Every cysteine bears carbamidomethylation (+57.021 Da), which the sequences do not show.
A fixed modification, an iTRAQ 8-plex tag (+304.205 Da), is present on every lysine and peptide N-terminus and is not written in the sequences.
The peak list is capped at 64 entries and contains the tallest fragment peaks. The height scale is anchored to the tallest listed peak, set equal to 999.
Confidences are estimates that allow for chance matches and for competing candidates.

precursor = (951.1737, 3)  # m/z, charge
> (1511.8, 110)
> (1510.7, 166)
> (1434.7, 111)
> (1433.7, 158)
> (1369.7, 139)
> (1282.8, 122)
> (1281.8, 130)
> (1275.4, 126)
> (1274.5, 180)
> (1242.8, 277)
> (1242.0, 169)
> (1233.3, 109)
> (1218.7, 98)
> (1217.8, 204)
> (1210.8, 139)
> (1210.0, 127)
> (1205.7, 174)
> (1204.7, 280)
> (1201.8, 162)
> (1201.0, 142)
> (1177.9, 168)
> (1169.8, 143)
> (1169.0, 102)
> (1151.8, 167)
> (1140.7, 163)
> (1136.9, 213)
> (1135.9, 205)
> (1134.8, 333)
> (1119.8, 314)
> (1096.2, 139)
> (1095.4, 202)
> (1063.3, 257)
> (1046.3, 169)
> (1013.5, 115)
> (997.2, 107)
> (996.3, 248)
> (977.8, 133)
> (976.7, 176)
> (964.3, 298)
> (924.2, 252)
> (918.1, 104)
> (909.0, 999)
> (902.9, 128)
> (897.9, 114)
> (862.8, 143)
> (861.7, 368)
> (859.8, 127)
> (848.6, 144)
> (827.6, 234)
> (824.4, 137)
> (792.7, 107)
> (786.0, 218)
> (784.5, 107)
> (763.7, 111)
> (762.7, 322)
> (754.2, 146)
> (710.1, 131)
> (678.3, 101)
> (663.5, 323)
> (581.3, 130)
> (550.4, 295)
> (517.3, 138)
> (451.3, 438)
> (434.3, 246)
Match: EM(ox)PAVQLDTQHM(ox)GTDVVIVK
Probability correct: 0.99
Formula: C109[13C]14H207N31[15N]2O39S2
Precursor error: -3.1 ppm
Bonds covered: 13 of 19
From protein: SPRY domain-containing protein 7 (Spryd7, Q5M7T2)
Stretches of unproven order: P3-V5, Q6-D8, T9-Q10, G13-T14
Peak annotations: 434.3 (b1), 451.3 (y1), 550.4 (y2), 581.3 (b2), 663.5 (y3), 710.1 (y10(2+)), 762.7 (y4), 763.7 (y4 iso1), 786.0 (b11(2+)), 824.4 (y12(2+)), 848.6 (b5), 859.8 (b12(2+)), 861.7 (y5), 862.8 (y5 iso1), 976.7 (y6), 977.8 (y6 iso1), 996.3 (b15(2+)), 1095.4 (b17(2+)), 1134.8 (y8), 1135.9 (y8 iso1), 1151.8 (b18(2+)), 1204.7 (b8), 1205.7 (b8 iso1), 1210.0 (y19(2+)), 1281.8 (y9), 1282.8 (y9 iso1), 1433.7 (b10), 1434.7 (b10 iso1)

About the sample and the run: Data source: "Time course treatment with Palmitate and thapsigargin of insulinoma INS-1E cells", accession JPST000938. Sample: Rattus rattus. Experimental condition: material: INS-1E insulinoma cells; strain: INS-1E. Protein cleavage by trypsin. Recorded with CID fragmentation (instrument: LTQ Orbitrap Velos). Low-resolution MS/MS; allow 0.5 m/z on fragment masses.